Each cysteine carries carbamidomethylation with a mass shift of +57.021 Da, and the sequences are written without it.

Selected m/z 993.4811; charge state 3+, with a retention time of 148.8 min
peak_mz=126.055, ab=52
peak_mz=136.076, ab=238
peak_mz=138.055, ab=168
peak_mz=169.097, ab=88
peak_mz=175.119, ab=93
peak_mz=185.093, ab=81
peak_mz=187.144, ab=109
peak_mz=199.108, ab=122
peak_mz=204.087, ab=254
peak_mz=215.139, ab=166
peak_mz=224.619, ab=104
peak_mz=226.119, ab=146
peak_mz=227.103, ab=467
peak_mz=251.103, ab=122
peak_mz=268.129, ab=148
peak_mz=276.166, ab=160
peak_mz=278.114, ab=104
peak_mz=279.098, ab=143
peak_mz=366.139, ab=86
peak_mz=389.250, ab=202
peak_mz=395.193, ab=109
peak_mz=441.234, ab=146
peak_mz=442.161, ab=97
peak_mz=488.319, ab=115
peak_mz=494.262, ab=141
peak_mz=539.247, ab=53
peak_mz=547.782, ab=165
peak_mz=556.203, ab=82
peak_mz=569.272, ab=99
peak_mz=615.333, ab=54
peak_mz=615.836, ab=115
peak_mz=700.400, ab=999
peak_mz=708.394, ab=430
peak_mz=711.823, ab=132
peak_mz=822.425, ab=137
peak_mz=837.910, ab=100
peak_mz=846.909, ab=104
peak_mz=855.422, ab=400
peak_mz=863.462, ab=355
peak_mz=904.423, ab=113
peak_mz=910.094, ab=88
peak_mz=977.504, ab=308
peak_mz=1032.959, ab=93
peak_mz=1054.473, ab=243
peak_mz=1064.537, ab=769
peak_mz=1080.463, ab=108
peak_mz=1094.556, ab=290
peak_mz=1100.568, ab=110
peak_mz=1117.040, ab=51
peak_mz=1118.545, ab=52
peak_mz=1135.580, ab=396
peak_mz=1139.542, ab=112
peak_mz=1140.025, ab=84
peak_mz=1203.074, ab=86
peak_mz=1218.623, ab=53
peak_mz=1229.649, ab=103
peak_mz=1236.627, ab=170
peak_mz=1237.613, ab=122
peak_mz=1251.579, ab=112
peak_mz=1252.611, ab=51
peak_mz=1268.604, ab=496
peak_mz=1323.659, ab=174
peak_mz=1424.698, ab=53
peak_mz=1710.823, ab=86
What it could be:
1) ITPEPAVSNTEEPSTTSTASNYPDVLTR as its M+1 isotope, probability 90%
PTMs: none; Formula: C126H201N33O50; Theoretical neutral mass: 2976.4200 Da; Intensity explained: 64%; Species: Homo sapiens; Order not fixed by the main ion series: I1-T2, P3-E4, P5-V7, S8-E12, P13-T15, P23-D24
Identified fragments:
peak_mz=126.055, ab=52, label=unknown
peak_mz=136.076, ab=238, label=Y immonium
peak_mz=138.055, ab=168, label=unknown
peak_mz=169.097, ab=88, label=PA internal
peak_mz=175.119, ab=93, label=y1
peak_mz=185.093, ab=81, label=PS internal
peak_mz=187.144, ab=109, label=a2
peak_mz=199.108, ab=122, label=TP internal
peak_mz=204.087, ab=254, label=unknown
peak_mz=215.139, ab=166, label=b2
peak_mz=224.619, ab=104, label=unknown
peak_mz=226.119, ab=146, label=unknown
peak_mz=227.103, ab=467, label=PE internal
peak_mz=251.103, ab=122, label=unknown
peak_mz=268.129, ab=148, label=unknown
peak_mz=276.166, ab=160, label=y2
peak_mz=278.114, ab=104, label=NY internal
peak_mz=279.098, ab=143, label=unknown
peak_mz=366.139, ab=86, label=unknown
peak_mz=389.250, ab=202, label=y3
peak_mz=395.193, ab=109, label=PEPA internal
peak_mz=441.234, ab=146, label=b4
peak_mz=442.161, ab=97, label=unknown
peak_mz=488.319, ab=115, label=y4
peak_mz=494.262, ab=141, label=PEPAV internal
peak_mz=539.247, ab=53, label=unknown
peak_mz=547.782, ab=165, label=unknown
peak_mz=556.203, ab=82, label=unknown
peak_mz=569.272, ab=99, label=unknown
peak_mz=615.333, ab=54, label=unknown
peak_mz=615.836, ab=115, label=unknown
peak_mz=700.400, ab=999, label=y6
peak_mz=708.394, ab=430, label=b7
peak_mz=711.823, ab=132, label=unknown
peak_mz=822.425, ab=137, label=unknown
peak_mz=837.910, ab=100, label=unknown
peak_mz=846.909, ab=104, label=y16-NH3++
peak_mz=855.422, ab=400, label=y16++
peak_mz=863.462, ab=355, label=y7
peak_mz=904.423, ab=113, label=unknown
peak_mz=910.094, ab=88, label=unknown
peak_mz=977.504, ab=308, label=y8
peak_mz=1032.959, ab=93, label=unknown
peak_mz=1054.473, ab=243, label=unknown
peak_mz=1064.537, ab=769, label=y9
peak_mz=1080.463, ab=108, label=unknown
peak_mz=1094.556, ab=290, label=unknown
peak_mz=1100.568, ab=110, label=unknown
peak_mz=1117.040, ab=51, label=unknown
peak_mz=1118.545, ab=52, label=y10-NH3
peak_mz=1135.580, ab=396, label=y10
peak_mz=1139.542, ab=112, label=unknown
peak_mz=1140.025, ab=84, label=unknown
peak_mz=1203.074, ab=86, label=unknown
peak_mz=1218.623, ab=53, label=unknown
peak_mz=1229.649, ab=103, label=unknown
peak_mz=1236.627, ab=170, label=y11
peak_mz=1237.613, ab=122, label=unknown
peak_mz=1251.579, ab=112, label=b12-NH3
peak_mz=1252.611, ab=51, label=unknown
peak_mz=1268.604, ab=496, label=b12
peak_mz=1323.659, ab=174, label=y12
peak_mz=1424.698, ab=53, label=y13
peak_mz=1710.823, ab=86, label=unknown

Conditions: The analysed material came from Homo sapiens. The sample: material: cells; strain: 143B.TK- and its rho0 derivative (mixed); method: SILAC labelling, Q Exactive; silac mix: rho0 cells versus parental 143B.TK- cells. The peptides result from digestion with trypsin. The technique used to fragment the peptides was HCD.